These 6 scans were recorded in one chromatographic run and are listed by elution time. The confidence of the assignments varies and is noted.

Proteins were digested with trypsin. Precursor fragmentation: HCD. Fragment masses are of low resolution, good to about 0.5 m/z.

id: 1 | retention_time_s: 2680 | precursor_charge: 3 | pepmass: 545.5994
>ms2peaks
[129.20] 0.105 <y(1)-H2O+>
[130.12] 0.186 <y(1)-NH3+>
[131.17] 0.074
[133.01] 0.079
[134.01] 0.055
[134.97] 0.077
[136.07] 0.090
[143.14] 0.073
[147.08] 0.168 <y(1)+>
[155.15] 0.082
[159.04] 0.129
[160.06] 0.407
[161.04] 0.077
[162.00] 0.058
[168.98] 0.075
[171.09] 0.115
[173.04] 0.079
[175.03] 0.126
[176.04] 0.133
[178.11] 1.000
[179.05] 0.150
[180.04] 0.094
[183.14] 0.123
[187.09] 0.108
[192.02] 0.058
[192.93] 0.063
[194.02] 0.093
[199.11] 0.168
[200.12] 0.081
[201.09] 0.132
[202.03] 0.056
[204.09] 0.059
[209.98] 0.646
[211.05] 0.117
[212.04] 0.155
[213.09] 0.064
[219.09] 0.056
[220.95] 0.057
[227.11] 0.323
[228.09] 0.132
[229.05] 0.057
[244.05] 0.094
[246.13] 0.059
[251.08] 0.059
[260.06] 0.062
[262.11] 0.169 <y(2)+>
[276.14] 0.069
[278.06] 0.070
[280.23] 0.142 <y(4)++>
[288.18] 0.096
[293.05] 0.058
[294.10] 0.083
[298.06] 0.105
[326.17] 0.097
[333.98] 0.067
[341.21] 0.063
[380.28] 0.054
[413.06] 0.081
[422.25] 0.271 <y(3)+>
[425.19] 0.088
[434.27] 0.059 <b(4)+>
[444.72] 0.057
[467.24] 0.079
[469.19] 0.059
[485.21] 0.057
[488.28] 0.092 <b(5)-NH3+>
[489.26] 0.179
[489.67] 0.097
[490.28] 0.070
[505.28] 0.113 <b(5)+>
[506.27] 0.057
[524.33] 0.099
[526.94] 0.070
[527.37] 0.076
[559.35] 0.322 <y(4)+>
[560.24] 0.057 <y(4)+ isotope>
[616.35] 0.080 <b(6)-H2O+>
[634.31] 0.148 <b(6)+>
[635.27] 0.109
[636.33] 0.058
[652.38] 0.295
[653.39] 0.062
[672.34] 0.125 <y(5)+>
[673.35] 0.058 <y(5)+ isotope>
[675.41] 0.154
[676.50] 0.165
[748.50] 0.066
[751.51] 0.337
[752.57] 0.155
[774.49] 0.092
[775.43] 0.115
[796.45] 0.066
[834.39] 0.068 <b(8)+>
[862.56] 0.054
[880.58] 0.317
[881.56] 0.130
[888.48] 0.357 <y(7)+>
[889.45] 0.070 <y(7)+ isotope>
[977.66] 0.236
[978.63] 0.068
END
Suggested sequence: KGTFAELSELHC(cam)DK
Match confidence: 0.99
Not ruled out: n/a

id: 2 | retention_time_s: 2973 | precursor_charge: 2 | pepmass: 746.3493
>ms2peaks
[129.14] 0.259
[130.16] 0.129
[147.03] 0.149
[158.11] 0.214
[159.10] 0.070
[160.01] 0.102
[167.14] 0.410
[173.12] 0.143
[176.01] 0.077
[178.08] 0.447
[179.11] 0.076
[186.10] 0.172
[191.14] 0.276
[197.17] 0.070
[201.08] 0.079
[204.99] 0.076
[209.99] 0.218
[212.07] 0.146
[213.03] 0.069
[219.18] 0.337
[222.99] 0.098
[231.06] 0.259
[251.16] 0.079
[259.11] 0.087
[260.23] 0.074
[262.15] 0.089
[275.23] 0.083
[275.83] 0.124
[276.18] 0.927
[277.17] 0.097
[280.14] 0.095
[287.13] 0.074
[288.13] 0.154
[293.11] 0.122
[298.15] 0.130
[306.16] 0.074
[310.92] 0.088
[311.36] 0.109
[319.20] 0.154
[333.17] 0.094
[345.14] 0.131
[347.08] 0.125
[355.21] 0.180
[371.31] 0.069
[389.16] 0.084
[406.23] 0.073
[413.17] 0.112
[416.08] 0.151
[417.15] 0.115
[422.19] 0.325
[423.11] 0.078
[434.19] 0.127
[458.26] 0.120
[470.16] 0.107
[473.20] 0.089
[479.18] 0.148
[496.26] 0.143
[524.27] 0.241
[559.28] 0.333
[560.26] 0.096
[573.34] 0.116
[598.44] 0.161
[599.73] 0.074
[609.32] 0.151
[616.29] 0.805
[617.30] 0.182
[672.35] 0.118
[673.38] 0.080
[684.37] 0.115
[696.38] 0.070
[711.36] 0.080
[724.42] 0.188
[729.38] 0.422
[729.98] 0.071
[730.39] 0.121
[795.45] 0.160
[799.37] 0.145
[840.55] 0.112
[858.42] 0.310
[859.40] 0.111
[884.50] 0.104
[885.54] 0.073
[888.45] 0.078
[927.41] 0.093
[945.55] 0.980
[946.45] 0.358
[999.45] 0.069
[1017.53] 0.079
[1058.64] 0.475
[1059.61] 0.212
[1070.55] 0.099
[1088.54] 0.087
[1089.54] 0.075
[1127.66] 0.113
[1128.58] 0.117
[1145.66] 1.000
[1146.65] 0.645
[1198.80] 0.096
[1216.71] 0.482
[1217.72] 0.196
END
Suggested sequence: not identified

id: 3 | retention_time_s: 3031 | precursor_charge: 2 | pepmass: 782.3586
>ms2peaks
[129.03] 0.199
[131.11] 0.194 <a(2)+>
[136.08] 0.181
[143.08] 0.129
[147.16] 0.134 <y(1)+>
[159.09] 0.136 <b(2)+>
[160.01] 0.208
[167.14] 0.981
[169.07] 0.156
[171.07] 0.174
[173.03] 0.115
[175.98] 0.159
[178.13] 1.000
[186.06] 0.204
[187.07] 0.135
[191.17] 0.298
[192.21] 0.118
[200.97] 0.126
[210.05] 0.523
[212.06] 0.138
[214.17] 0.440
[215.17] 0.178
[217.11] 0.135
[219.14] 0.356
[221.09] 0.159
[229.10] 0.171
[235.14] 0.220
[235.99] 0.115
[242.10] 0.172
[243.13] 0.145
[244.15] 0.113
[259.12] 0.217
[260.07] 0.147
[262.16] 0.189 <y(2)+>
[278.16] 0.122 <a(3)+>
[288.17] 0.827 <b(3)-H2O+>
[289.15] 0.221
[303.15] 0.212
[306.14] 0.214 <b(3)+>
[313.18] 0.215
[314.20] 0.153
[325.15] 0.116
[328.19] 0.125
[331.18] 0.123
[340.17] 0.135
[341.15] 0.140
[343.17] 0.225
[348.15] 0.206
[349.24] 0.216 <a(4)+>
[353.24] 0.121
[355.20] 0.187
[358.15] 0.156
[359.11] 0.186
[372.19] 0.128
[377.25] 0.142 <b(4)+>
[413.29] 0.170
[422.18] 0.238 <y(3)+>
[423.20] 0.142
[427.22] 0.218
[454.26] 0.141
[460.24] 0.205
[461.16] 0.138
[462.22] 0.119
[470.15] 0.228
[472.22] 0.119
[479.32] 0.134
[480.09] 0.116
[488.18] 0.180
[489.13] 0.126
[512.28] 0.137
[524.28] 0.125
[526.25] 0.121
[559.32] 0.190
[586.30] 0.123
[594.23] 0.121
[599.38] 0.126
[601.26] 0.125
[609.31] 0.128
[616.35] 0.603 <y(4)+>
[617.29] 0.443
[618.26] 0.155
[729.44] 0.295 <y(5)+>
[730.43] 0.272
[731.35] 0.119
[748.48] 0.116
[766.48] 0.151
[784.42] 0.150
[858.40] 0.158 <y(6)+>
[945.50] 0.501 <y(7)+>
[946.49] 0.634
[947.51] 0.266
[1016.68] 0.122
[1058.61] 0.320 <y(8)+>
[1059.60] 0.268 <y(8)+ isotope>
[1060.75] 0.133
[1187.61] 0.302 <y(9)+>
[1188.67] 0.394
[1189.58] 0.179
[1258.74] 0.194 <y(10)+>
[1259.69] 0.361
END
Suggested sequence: GTFAELSELH(cam)C(cam)DK
Match confidence: 0.70
Not ruled out: n/a

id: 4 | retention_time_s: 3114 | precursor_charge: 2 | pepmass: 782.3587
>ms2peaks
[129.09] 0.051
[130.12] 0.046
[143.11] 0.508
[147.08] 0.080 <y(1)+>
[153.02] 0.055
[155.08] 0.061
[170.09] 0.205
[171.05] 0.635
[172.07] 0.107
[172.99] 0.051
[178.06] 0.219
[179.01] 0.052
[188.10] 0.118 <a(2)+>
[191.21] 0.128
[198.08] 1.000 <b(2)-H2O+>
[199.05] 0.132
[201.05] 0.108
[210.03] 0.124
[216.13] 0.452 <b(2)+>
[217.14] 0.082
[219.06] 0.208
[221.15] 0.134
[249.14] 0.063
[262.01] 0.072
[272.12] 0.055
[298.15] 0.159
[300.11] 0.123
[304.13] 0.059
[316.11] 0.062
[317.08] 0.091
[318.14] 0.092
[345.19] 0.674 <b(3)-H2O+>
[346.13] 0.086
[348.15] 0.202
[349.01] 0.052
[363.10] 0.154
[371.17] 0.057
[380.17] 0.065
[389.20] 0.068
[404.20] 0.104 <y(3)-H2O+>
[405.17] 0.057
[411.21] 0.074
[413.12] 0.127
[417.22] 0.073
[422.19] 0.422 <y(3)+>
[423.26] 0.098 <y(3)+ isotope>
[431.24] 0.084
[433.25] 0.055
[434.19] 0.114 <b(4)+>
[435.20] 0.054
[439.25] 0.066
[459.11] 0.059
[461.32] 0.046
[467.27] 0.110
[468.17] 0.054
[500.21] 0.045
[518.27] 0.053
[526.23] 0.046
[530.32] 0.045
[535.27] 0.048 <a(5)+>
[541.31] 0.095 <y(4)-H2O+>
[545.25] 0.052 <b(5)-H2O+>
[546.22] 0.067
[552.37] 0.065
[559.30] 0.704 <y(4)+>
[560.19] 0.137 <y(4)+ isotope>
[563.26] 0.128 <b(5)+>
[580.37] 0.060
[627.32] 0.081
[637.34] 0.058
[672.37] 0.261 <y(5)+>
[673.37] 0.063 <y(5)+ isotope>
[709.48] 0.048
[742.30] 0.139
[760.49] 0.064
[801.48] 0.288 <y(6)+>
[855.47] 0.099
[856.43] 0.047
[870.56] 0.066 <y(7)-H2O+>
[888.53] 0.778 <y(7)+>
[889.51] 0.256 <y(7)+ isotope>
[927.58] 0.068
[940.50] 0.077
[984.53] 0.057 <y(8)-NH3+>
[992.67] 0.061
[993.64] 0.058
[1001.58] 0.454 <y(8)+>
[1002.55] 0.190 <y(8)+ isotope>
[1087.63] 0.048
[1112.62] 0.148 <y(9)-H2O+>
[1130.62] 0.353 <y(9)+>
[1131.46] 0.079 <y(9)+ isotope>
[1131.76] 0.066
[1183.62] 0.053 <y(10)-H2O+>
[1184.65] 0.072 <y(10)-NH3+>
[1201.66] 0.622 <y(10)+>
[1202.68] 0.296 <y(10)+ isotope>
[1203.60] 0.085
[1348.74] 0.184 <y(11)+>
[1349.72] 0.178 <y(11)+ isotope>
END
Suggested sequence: (cam)-GTFAELSELHC(cam)DK
Match confidence: 0.65
Not ruled out: n/a

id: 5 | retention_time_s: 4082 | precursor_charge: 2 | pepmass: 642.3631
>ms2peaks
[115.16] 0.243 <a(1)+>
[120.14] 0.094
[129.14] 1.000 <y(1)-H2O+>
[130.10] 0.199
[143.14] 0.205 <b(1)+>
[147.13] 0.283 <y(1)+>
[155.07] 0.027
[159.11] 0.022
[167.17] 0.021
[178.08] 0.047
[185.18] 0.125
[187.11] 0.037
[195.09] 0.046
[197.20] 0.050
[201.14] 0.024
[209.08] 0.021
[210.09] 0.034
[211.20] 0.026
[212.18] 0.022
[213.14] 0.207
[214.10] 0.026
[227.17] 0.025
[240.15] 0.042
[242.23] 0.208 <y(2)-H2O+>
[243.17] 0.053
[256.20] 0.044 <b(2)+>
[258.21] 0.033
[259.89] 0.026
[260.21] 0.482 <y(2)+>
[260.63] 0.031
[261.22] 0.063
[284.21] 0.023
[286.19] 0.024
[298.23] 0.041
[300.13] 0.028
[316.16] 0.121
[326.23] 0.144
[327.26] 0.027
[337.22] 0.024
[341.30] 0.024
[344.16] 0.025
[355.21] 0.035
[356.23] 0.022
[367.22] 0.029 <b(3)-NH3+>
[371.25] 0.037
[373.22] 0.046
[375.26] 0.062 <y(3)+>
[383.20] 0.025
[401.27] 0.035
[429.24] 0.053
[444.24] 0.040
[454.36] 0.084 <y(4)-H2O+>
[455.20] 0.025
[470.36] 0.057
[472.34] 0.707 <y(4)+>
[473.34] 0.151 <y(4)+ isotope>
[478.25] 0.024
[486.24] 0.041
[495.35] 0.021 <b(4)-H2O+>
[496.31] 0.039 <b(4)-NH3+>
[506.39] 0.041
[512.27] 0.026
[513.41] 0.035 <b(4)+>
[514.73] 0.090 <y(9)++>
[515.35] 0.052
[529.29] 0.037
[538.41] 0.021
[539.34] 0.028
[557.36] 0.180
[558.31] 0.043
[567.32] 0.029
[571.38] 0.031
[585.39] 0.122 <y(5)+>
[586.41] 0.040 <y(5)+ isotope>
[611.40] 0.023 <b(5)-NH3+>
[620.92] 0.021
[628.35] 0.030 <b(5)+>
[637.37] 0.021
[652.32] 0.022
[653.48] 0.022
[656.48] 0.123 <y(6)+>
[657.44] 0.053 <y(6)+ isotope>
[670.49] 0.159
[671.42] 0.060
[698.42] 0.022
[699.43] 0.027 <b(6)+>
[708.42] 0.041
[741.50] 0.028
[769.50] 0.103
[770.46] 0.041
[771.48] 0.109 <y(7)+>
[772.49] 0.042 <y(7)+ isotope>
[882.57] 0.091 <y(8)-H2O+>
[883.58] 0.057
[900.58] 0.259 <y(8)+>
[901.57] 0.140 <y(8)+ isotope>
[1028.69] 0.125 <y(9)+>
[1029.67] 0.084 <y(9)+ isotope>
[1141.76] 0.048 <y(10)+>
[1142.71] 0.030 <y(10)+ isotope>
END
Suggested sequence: (carb)-VLKEDALPDLK
Match confidence: 0.90
Not ruled out: n/a

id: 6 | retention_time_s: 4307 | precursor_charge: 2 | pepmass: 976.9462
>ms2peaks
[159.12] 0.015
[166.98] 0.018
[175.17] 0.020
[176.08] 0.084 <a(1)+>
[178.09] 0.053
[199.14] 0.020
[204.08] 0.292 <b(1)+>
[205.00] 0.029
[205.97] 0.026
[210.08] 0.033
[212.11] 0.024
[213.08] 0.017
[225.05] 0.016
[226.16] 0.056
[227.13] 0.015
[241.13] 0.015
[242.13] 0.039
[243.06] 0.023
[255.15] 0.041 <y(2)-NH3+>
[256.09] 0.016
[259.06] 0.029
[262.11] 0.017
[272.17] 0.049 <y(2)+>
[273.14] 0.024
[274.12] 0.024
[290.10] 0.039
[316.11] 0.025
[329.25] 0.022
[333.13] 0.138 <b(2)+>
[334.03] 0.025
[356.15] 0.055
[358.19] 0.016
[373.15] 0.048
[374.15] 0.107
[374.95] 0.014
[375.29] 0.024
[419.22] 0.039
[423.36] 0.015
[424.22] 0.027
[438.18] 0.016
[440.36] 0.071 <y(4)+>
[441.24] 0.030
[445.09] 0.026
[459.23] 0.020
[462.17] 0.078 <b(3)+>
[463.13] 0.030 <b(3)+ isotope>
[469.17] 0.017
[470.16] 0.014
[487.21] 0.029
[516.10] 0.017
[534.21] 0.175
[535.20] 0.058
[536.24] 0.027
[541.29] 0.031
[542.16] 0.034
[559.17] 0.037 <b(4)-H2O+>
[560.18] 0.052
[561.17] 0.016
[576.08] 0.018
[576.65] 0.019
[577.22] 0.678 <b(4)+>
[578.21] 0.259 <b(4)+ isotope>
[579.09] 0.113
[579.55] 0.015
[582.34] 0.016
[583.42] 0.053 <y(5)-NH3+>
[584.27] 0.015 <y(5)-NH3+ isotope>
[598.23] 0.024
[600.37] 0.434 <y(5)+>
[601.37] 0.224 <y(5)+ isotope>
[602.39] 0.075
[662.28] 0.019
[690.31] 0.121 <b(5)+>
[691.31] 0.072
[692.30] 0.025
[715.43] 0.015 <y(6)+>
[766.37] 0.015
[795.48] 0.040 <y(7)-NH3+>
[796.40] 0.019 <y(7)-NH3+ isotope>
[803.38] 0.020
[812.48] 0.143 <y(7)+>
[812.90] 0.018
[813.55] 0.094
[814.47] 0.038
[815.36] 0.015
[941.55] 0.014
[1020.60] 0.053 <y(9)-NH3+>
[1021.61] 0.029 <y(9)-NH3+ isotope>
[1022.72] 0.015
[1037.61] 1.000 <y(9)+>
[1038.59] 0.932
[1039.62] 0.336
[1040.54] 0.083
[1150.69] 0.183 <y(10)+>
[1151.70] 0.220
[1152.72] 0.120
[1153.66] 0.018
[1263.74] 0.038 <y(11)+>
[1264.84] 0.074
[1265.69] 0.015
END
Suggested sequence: (carb)-C(cam)EEDLLLPQPDC(cam)PAPR
Match confidence: 0.90
Not ruled out: n/a